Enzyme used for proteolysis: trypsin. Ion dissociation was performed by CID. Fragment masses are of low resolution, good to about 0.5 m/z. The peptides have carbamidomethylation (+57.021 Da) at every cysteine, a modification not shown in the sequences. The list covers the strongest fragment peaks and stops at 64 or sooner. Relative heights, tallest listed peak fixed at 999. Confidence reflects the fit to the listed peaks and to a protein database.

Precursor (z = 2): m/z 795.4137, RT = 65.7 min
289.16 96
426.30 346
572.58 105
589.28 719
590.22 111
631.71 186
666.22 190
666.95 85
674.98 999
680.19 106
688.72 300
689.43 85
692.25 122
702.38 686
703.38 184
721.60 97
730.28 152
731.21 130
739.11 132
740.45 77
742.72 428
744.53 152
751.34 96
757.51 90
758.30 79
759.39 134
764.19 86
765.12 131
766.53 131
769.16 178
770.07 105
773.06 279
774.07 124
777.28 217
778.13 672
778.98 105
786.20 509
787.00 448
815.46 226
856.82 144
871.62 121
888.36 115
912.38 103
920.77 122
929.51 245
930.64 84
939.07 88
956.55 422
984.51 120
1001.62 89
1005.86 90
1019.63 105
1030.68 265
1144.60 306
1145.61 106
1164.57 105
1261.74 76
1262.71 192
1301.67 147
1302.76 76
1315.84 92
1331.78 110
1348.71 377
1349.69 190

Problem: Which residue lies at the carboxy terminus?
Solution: Arginine, i.e. R.

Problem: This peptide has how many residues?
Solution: It has 13 residues.

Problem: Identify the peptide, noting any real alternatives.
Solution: {"LQGFNTNILYHNR": "99%"}

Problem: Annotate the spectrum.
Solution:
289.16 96 y2
426.30 346 y3
572.58 105 n/a
589.28 719 y4
590.22 111 y4 iso1
631.71 186 n/a
666.22 190 n/a
666.95 85 n/a
674.98 999 y11²⁺
680.19 106 n/a
688.72 300 n/a
689.43 85 n/a
692.25 122 n/a
702.38 686 y5
703.38 184 y5 iso1
721.60 97 n/a
730.28 152 n/a
731.21 130 n/a
739.11 132 y12²⁺
740.45 77 n/a
742.72 428 n/a
744.53 152 n/a
751.34 96 n/a
757.51 90 n/a
758.30 79 n/a
759.39 134 n/a
764.19 86 n/a
765.12 131 n/a
766.53 131 n/a
769.16 178 n/a
770.07 105 n/a
773.06 279 n/a
774.07 124 n/a
777.28 217 n/a
778.13 672 n/a
778.98 105 n/a
786.20 509 precursor-H2O²⁺
787.00 448 n/a
815.46 226 y6
856.82 144 n/a
871.62 121 n/a
888.36 115 b8
912.38 103 n/a
920.77 122 n/a
929.51 245 y7
930.64 84 y7 iso1
939.07 88 n/a
956.55 422 n/a
984.51 120 b9-NH3
1001.62 89 b9
1005.86 90 n/a
1019.63 105 n/a
1030.68 265 y8
1144.60 306 y9
1145.61 106 y9 iso1
1164.57 105 b10
1261.74 76 n/a
1262.71 192 n/a
1301.67 147 b11
1302.76 76 b11 iso1
1315.84 92 n/a
1331.78 110 n/a
1348.71 377 y11
1349.69 190 y11 iso1